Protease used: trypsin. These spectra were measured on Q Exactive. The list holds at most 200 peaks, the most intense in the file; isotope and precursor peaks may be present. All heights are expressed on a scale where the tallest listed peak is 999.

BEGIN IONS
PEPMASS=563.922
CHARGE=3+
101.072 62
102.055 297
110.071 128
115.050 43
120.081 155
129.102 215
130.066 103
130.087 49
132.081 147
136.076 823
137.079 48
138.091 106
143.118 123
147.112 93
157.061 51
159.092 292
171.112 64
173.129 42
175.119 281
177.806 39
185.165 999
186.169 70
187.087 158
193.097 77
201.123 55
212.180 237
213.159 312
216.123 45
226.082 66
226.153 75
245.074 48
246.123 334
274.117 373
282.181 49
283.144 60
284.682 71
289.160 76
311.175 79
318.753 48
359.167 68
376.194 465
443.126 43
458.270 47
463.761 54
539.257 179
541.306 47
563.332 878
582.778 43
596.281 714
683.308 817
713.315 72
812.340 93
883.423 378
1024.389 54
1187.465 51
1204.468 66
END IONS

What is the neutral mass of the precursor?
1688.744 Da. Working: subtract the proton mass 1.00728 from the m/z, then multiply by 3.

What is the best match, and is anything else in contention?
  VISWYDNESGYSNR [99%]

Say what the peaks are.
102.055  immonium E
136.076  immonium Y
137.079  immonium Y iso1
159.092  immonium W
173.129  int. IS-CO
175.119  y1
185.165  a2
186.169  a2 iso1
201.123  int. IS
213.159  b2
246.123  int. SW-CO
274.117  int. SW
282.181  b3-H2O
289.160  y2
359.167  y3-NH3
376.194  y3
539.257  y4
596.281  y5
683.308  y6
812.340  y7
1024.389  y9-NH3
1187.465  y10-NH3
1204.468  y10

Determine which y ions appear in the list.
y1, y2, y3, y4, y5, y6, y7 and y10.